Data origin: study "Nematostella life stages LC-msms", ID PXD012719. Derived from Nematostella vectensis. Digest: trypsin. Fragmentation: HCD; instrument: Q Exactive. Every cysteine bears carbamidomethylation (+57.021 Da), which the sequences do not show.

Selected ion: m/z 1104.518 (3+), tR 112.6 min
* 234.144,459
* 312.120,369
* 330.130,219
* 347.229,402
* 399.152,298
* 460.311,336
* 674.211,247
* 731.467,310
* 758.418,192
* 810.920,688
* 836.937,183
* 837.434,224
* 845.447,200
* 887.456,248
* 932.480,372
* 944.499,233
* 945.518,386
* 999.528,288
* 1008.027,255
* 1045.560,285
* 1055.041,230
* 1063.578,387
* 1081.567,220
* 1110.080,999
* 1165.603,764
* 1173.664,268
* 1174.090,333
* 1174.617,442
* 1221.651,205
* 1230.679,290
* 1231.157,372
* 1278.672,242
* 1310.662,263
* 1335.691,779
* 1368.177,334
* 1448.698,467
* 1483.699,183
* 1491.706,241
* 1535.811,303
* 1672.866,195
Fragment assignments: {"y2+": 234.144, "b3-H2O+": 312.120, "b3+": 330.130, "y3+": 347.229, "b4-H2O+": 399.152, "y4+": 460.311, "b6-H2O+": 674.211, "y7+": 731.467, "y18++": 836.937, "y18++ isotope": 837.434, "y19++": 887.456, "y21-NH3++": 999.528, "y21++": 1008.027, "y11-H2O+": 1045.560, "y11+": 1063.578, "y22++": 1081.567, "y23++": 1110.080, "y24-NH3++": 1165.603, "y13+": 1221.651, "y14+": 1278.672, "y26++": 1310.662, "y15+": 1335.691, "y27++": 1368.177, "y29++": 1491.706, "y17+": 1535.811, "y18+": 1672.866}
First choice: EAESCDCIQGFQLTHSLGGGTGSGMGTLLISK
How sure: low
Competing matches: EAESCDCLQGFQLTHSLGGGTGSGMGTLLISK (low)
The sequence fits with Ile and with Leu.
Precursor neutral mass: 3310.532 Da